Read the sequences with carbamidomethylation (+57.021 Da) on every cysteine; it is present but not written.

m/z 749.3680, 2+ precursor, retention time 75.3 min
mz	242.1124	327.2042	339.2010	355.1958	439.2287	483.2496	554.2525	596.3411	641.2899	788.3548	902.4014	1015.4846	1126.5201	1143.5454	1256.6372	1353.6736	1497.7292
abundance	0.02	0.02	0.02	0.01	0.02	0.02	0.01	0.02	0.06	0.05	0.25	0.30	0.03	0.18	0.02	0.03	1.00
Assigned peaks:
242.1124 b3
327.2042 a4
339.2010 int PLQ
355.1958 b4
439.2287 y3
483.2496 b5
554.2525 y4
596.3411 b6
641.2899 y5
788.3548 y6
902.4014 y7
1015.4846 y8
1126.5201 y9-NH3
1143.5454 y9
1256.6372 y10
1353.6736 y11
1497.7292 p
Ranked matches:
1) SGPLQLNFSDTYR (confidence 99%)
PTMs: none
Chemical formula: C66H100N18O22
Monoisotopic mass: 1496.7260 Da
Matched intensity: 100%
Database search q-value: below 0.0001
Observed mass: 1496.721 Da

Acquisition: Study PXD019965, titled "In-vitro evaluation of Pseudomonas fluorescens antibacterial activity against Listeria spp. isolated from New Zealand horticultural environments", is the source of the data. The sample was obtained from Pseudomonas fluorescens. Conditions of this sample: material: cells; medium: BHI broth; time: 24 h growth; extract: whole-cell lysate, tryptic digest. Digestion was done with trypsin. Mass spectrometer: TripleTOF 6600.